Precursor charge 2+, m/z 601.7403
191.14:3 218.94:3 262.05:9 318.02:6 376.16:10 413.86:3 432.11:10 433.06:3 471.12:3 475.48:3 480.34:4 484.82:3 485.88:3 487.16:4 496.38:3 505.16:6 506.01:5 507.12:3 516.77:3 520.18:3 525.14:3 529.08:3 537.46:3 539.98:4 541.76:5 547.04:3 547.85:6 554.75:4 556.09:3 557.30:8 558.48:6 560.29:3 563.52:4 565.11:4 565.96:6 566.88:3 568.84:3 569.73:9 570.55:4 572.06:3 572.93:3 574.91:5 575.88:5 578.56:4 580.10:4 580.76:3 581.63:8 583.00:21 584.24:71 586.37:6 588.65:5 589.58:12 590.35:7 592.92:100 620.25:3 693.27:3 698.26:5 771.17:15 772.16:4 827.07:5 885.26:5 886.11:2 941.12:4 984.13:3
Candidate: AFVNC[Trioxidation]DENSR [0.90]
Precursor mass error: -0.8 ppm; Matched intensity: 44%; Bonds covered: 7 of 9; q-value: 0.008; From protein: Polymeric immunoglobulin receptor (PIGR, P01833); Residues whose order the peaks leave open: A1-F2, S9-R10
Explained peaks:
191.14 3 unknown
218.94 3 b2
262.05 9 y2
318.02 6 b3
376.16 10 y3
413.86 3 unknown
432.11 10 b4
433.06 3 b4 M+1
471.12 3 unknown
475.48 3 unknown
480.34 4 unknown
484.82 3 unknown
485.88 3 unknown
487.16 4 y4-H2O
496.38 3 unknown
505.16 6 y4
506.01 5 unknown
507.12 3 unknown
516.77 3 unknown
520.18 3 unknown
525.14 3 unknown
529.08 3 unknown
537.46 3 unknown
539.98 4 unknown
541.76 5 unknown
547.04 3 unknown
547.85 6 unknown
554.75 4 unknown
556.09 3 unknown
557.30 8 unknown
558.48 6 unknown
560.29 3 unknown
563.52 4 unknown
565.11 4 b5-H2O
565.96 6 unknown
566.88 3 unknown
568.84 3 unknown
569.73 9 unknown
570.55 4 unknown
572.06 3 unknown
572.93 3 unknown
574.91 5 unknown
575.88 5 unknown
578.56 4 unknown
580.10 4 unknown
580.76 3 unknown
581.63 8 unknown
583.00 21 b5
584.24 71 unknown
586.37 6 unknown
588.65 5 unknown
589.58 12 unknown
590.35 7 unknown
592.92 100 parent-H2O++
620.25 3 y5
693.27 3 unknown
698.26 5 b6
771.17 15 y6
772.16 4 y6 M+1
827.07 5 unknown
885.26 5 y7
886.11 2 y7 M+1
941.12 4 unknown
984.13 3 unknown

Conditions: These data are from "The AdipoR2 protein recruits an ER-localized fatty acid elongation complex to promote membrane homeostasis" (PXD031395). The study covers Caenorhabditis elegans and Homo sapiens. Conditions of this sample: material: whole worms; extract: anti-HA immunoprecipitate; method: Orbitrap Fusion, CID ion trap. Proteolysis was carried out with trypsin. For these spectra the fragmentation method was CID. Expect fragment mass errors of up to 0.5 m/z.